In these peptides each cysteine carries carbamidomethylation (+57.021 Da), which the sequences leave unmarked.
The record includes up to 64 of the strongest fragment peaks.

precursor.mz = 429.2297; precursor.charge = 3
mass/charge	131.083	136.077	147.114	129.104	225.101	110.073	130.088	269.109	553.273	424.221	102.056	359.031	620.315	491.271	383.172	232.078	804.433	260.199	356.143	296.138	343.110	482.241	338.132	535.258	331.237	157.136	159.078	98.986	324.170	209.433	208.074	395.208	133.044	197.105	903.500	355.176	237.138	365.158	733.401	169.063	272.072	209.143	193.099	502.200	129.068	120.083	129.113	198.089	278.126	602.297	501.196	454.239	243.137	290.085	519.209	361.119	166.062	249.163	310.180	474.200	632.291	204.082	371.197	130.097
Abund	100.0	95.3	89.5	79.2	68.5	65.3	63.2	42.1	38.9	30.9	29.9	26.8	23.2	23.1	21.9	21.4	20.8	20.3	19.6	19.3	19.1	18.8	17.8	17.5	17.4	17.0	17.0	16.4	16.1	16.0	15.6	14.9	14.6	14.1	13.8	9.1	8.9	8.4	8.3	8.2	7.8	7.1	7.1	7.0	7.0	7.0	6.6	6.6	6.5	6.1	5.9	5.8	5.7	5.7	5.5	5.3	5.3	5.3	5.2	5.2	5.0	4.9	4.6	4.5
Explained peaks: y_1 (147.114), y_2 (260.199), y_3 (331.237), y_4 (491.271), y_5 (620.315), y_6 (733.401), y_7 (804.433), y_8 (903.500), b_2 (159.078), b_4 (383.172), b_5 (482.241), b_6 (553.273), y_1-H2O (129.104), y_1-NH3 (130.088), y_5-H2O (602.297), b_4-H2O (365.158), a_2 (131.083), a_4 (355.176), a_5 (454.239), internal SH-CO (197.105), internal CA-CO (204.082), internal HV-CO (209.143), internal SH (225.101), internal CA (232.078), internal HV (237.138), internal LE (243.137), internal EC-H2O (272.072), internal ASH-H2O (278.126), internal EC (290.085), internal ASH (296.138), internal SHV (324.170), internal ECA-H2O (343.110), internal ECA (361.119), internal ASHV (395.208), internal ALEC (474.200), imm(E) (102.056), imm(H) (110.073), imm(C(cam)) (133.044)
Ranking:
#1 SASHVALECALK (confidence 99%)
Modified residues: only the fixed ones
Chemical formula: C54H92N16O18S
Theoretical neutral mass: 1284.6496 Da
Precursor error: +13.7 ppm
Explained intensity: 70%
Bond coverage: 9 of 11
Precursor neutral mass: 1284.667 Da
Order taken from the database: S1-A2, S3-H4

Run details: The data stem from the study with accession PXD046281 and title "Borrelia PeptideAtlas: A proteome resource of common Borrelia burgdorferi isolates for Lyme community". The biological material was derived from Borreliella burgdorferi. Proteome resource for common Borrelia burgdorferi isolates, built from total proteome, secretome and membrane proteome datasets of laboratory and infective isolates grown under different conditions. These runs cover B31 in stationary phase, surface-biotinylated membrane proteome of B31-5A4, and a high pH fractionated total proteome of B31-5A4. The sample: strain: B31; time: stationary phase; method: Q Exactive.